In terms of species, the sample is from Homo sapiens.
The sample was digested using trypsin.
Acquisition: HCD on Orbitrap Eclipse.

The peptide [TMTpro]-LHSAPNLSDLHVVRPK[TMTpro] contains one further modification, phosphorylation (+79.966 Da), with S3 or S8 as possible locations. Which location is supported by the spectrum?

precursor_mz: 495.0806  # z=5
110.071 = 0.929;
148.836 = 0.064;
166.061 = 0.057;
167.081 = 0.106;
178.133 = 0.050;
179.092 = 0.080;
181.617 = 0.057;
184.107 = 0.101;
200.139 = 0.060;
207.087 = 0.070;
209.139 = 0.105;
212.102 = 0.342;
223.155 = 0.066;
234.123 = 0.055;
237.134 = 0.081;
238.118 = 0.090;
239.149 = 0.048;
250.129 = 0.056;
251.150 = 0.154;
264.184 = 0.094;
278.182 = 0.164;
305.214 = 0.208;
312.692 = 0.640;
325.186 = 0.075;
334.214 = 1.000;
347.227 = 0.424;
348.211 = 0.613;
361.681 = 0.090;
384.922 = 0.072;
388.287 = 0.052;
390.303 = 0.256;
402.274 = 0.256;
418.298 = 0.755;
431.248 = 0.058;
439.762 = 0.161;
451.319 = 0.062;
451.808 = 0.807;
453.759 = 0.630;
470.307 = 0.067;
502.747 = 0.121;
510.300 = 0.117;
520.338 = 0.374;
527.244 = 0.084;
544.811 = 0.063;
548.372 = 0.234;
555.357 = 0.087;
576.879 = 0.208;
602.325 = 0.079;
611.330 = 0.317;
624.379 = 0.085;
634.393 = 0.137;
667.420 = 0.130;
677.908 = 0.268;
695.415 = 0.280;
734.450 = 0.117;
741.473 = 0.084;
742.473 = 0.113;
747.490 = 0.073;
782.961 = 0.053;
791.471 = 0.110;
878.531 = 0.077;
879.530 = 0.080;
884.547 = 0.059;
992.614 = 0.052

Localization to S3 is in line with b6^2 at 502.747, y9^2 at 677.908 and y10^2 at 734.450; localization to S8 is not. The site is S3, and the peptide is written [TMTpro]-LHS[Phospho]APNLSDLHVVRPK[TMTpro].

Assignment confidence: 99%
Peak labels: 110.071 [imm. H]; 184.107 [int PN-28]; 209.139 [int HV-28]; 212.102 [int PN]; 223.155 [int LH-28]; 237.134 [int HV]; 251.150 [int LH]; 278.182 [b2^2]; 305.214 [tag ion]; 312.692 [b3-98^2]; 325.186 [int PNL]; 347.227 [y6^3]; 348.211 [b4-98^2]; 361.681 [b3^2]; 384.922 [y7^3]; 390.303 [a1]; 402.274 [y4^2]; 418.298 [b1]; 451.319 [y1]; 451.808 [y5^2]; 453.759 [b6-98^2]; 502.747 [b6^2]; 510.300 [b7-98^2]; 520.338 [y6^2]; 527.244 [int PNLSD]; 548.372 [y2]; 555.357 [b2]; 576.879 [y7^2]; 611.330 [b9-98^2]; 624.379 [b3-98]; 634.393 [y8^2]; 677.908 [y9^2]; 695.415 [b4-98]; 734.450 [y10^2]; 782.961 [y11-17^2]; 791.471 [y11^2]